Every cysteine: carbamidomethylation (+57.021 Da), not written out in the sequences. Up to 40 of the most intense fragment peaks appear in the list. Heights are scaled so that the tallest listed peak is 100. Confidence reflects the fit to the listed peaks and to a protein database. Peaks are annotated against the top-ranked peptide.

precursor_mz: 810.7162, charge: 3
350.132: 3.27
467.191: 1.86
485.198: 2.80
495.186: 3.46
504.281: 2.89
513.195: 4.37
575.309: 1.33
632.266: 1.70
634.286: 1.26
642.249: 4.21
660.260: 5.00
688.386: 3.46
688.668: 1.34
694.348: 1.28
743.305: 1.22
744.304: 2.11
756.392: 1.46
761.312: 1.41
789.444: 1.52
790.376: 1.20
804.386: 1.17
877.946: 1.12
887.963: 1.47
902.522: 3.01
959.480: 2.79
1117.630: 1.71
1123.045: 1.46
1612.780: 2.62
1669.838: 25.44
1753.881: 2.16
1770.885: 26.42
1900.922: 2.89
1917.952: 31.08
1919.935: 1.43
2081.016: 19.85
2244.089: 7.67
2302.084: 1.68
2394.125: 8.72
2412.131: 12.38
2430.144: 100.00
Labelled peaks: [(350.132, "b3"), (485.198, "a4"), (495.186, "b4-H2O"), (504.281, "y5"), (513.195, "b4"), (575.309, "y6"), (632.266, "a5"), (642.249, "b5-H2O"), (660.260, "b5"), (688.386, "y7"), (694.348, "y19+++"), (743.305, "b6-H2O"), (756.392, "y14++"), (761.312, "b6"), (789.444, "y8"), (902.522, "y9"), (959.480, "y18++"), (1117.630, "y11"), (1669.838, "y16"), (1753.881, "y17-NH3"), (1770.885, "y17"), (1900.922, "y18-NH3"), (1917.952, "y18"), (2081.016, "y19"), (2244.089, "y20"), (2430.144, "precursor")]
ID: EGYYFTGTQEHSQLTIANATAK
How sure: firm
Alternatives: -
Mods: none | Theoretical neutral mass: 2429.1499 Da | Precursor error: -9.5 ppm | Intensity explained: 87% | From protein: NAD-dependent epimerase/dehydratase domain-containing protein (PDIGIT_LOCUS15509, A0A9W4XS65) | Neutral mass: 2429.127 Da

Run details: The sample originates from Periconia digitata. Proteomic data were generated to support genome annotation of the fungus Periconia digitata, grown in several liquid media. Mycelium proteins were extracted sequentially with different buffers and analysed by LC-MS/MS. Sample details: strain: Y3 (CNCM I-4278); material: mycelium. The proteins underwent trypsin digestion. Spectra from timsTOF Pro.